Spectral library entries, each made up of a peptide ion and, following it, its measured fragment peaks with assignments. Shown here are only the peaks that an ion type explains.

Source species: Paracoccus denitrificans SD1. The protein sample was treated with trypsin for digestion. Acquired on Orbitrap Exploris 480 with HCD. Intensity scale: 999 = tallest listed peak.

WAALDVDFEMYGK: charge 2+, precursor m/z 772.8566
120.0809,274 "immonium F";129.1022,120 "y1-H2O";130.0860,43 "y1-NH3";136.0756,284 "immonium Y";147.1123,93 "y1";157.1336,99 "internal-AL-CO";
159.0914,772 "immonium W";185.1285,93 "internal-AL";204.1348,187 "y2";230.1288,544 "a2";258.1237,999 "b2";300.1562,91 "internal-ALD";
329.1607,598 "b3";367.1968,239 "y3";392.1442,53 "internal-DFE";498.2372,245 "y4";523.1859,40 "internal-DFEM";557.2704,39 "b5";
889.3751,275 "y7";988.4438,299 "y8";1103.4702,454 "y9";1216.5614,362 "y10";1287.5902,536 "y11";1358.6237,179 "y12"
ID confidence: 99%

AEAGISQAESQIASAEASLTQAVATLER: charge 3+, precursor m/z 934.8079
201.0868,238 "b2";212.1029,36 "internal-TQ-H2O";216.0978,65 "internal-SQ";230.1130,85 "internal-TQ";242.1496,63 "internal-QI";270.1078,35 "internal-AES-H2O";
272.1237,95 "b3";288.1187,95 "internal-AES";301.1504,62 "a4";304.1611,96 "y2";329.1461,193 "b4";359.1552,107 "internal-ASAE";
400.2180,67 "y3-NH3";414.2343,187 "a5";417.2454,149 "y3";442.2286,264 "b5";518.2922,369 "y4";529.2603,103 "b6";
589.3299,515 "y5";639.3080,37 "b7-H2O";657.3256,119 "b7";688.3997,439 "y6";728.3561,103 "b8";759.4362,498 "y7";
857.4025,168 "b9";870.4619,72 "y8-NH3";887.4996,422 "y8";970.5378,30 "y9-H2O";971.5143,64 "y9-NH3";988.5406,999 "y9";
1054.4729,71 "b11-H2O";1072.4899,232 "b11";1101.6261,229 "y10";1170.6410,74 "y11-H2O";1185.5789,161 "b12";1188.6576,451 "y11";
1256.6230,112 "b13";1259.7029,281 "y12";1325.6455,38 "b14-H2O";1370.7241,31 "y13-H2O";1388.7417,153 "y13";1414.6802,34 "b15";
1459.7692,79 "y14";1546.7928,81 "y15";1617.8246,34 "y16"
ID confidence: 99%

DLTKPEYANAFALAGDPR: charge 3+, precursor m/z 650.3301
136.0753,27 "immonium Y";157.1336,26 "internal-AL-CO";158.0927,17 "y1-NH3";175.1191,59 "y1";185.1283,27 "internal-AL";186.0872,29 "internal-AN";
191.1176,26 "internal-AF-CO";201.1233,122 "a2";219.1137,35 "internal-AF";229.1182,65 "b2";230.1492,32 "internal-TK";255.1447,43 "y2-NH3";
272.1712,999 "y2";330.1660,21 "b3";444.2187,73 "y4";507.7478,26 "b9-H2O^2";515.2575,140 "y5";516.7531,88 "b9^2";
543.2670,16 "b10-H2O^2";552.2708,119 "b10^2";575.2457,18 "internal-PEYAN";628.3465,131 "y6";646.2823,32 "internal-PEYANA";699.3761,158 "y7";
846.4453,79 "y8";918.4574,71 "b8";1032.4995,75 "b9";1086.5115,24 "b10-NH3";1103.5364,136 "b10";1250.6071,18 "b11";
1321.6438,35 "b12"
ID confidence: 99%

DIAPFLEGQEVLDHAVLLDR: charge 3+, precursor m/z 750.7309
169.0972,87 "internal-AP";175.1191,192 "y1";186.0876,45 "internal-GQ";201.1233,999 "a2";217.1335,398 "internal-PF-CO";229.1182,793 "b2";
233.1651,36 "internal-FL-CO";243.1332,41 "internal-LE";245.1284,437 "internal-PF";261.1597,38 "internal-FL";290.1460,49 "y2";300.1551,166 "b3";
315.1292,45 "internal-EGQ";316.1659,75 "internal-APF";358.2118,125 "internal-PFL";403.2296,66 "y3";412.2427,79 "y7^2";487.2540,119 "internal-PFLE";
516.3157,161 "y4";526.2976,42 "y9^2";544.2750,34 "b5";575.8312,64 "y10^2";615.3835,138 "y5";640.3503,37 "y11^2";
651.0143,458 "y17^3";674.6927,49 "y18^3";675.0268,93 "y18^3+i";686.4207,179 "y6";695.8765,34 "y12-NH3^2";732.8940,388 "y13^2";
788.4107,111 "y14-H2O^2";797.4161,357 "y14^2";823.4777,239 "y7";845.4506,44 "y15-NH3^2";853.9573,514 "y15^2";927.4921,297 "y16^2";
938.5074,207 "y8";967.5136,77 "y17-NH3^2";976.0172,537 "y17^2";1011.5424,92 "y18^2";1012.0395,145 "y18^2+i";1051.5890,265 "y9";
1150.6589,149 "y10";1279.7030,96 "y11";1464.7805,143 "y13";1593.8158,78 "y14"
ID confidence: 99%

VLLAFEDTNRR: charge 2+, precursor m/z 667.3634
112.0871,100 "immonium R-NH3";120.0810,303 "immonium F";157.1336,98 "internal-LA-CO";175.1191,719 "y1";185.1290,73 "internal-LA";185.1651,672 "a2";
213.1597,999 "b2";326.2441,315 "b3";331.1733,84 "y5^2";369.2857,63 "a4";397.2777,193 "b4";469.2342,54 "y7^2";
504.7469,192 "y8^2";546.3094,542 "y4";561.2881,447 "y9^2";617.8294,297 "y10^2";644.3026,58 "y5-NH3";658.3573,193 "precursor-H2O^2";
658.8524,201 "precursor-NH3^2";661.3326,80 "y5";773.3511,89 "y6-NH3";920.4218,237 "y7-NH3";937.4431,103 "y7";991.4542,333 "y8-NH3";
1104.5540,157 "y9-NH3";1121.5771,77 "y9"
ID confidence: 99%